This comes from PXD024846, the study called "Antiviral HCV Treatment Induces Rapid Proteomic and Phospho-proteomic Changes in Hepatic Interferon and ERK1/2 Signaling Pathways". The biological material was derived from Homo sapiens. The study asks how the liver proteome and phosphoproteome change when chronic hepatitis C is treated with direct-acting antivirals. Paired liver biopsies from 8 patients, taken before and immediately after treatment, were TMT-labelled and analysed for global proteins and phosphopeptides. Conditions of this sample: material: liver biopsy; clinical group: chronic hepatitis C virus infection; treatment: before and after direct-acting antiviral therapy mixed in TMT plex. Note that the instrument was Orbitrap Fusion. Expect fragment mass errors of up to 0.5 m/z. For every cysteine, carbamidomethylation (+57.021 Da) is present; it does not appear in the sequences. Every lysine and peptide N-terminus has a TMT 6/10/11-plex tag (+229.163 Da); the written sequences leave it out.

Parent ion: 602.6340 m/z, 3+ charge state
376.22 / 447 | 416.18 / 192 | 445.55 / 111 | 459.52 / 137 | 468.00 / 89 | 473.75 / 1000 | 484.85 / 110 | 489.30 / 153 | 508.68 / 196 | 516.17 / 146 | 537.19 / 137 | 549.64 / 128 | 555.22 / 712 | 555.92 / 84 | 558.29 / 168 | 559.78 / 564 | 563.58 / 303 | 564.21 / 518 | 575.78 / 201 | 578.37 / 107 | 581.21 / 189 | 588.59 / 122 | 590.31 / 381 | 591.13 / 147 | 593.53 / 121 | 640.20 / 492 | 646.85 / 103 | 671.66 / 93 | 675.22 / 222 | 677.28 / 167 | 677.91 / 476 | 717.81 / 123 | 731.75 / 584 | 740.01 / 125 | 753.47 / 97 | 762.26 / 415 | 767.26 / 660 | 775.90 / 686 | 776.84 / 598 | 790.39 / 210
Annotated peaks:
m/z 416.18: y4
m/z 677.28: y6 +NF
m/z 790.39: y7 +L
m/z 473.75: y8^2+ +R
m/z 559.78: y10^2+ +GD
m/z 508.68: b6^2+
m/z 489.30: b2-H2O
m/z 590.31: b3-H3PO4
m/z 762.26: b5-H3PO4
m/z 516.17: b7-H3PO4^2+
m/z 646.85: b9-H3PO4^2+
m/z 767.26: b12-H3PO4^2+
m/z 731.75: y12^2+ or b11-H3PO4^2+
m/z 591.13: b3-H3PO4 isotope
Interpretation: NYT[Phospho]GDRLNFGLAR - almost certain
PTMs: phosphorylation on T3
Chemical formula: C73[13C]4H122N22[15N]O25P
Precursor mass error: -1.3 ppm
Matched intensity: 43%
Taxon: Homo sapiens
Residues the ladder does not order: N1-T3, G4-D5, N8-F9, G10-R13